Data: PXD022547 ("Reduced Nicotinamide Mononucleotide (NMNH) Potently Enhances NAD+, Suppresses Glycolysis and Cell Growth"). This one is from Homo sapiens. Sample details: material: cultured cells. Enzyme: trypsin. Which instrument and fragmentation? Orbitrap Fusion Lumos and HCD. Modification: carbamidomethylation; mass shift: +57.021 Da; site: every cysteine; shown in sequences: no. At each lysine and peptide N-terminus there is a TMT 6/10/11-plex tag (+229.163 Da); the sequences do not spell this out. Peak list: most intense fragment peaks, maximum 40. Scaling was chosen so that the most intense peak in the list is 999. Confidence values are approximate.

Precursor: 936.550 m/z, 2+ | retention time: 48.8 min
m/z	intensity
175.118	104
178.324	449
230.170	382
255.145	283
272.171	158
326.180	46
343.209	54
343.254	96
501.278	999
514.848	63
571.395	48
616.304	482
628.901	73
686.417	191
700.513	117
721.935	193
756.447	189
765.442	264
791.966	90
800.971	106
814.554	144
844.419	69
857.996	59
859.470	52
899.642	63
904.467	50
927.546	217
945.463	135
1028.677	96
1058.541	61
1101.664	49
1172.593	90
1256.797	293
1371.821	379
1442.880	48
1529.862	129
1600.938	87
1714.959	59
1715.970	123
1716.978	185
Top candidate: LKNITLDDASAPR (prob. 99%)
PTMs: only the fixed ones; Calculated mass: 1871.0882 Da; Matched intensity: 83%; Bond coverage: 12 of 12; Species: Homo sapiens; Order taken from the database: none
Peak annotations: 501.28 y5; 616.30 y6; 230.17 cleaved tag; 1371.82 b8; 1256.80 b7; 255.15 y2-NH3; 765.44 b10++; 927.55 prec-H2O++; 721.94 b9++; 686.42 b8++; 756.45 b10-H2O++; 272.17 y2; 814.55 b3; 945.46 y9; 1529.86 y12; 700.51 b2; 800.97 b11++; 175.12 y1; 343.25 b1; 1028.68 b5; 791.97 b11-H2O++; 1172.59 y11; 1600.94 b11; 628.90 b7++; 844.42 y8; 1058.54 y10; 343.21 y3; 1442.88 b9; 571.40 b6++; 326.18 y3-NH3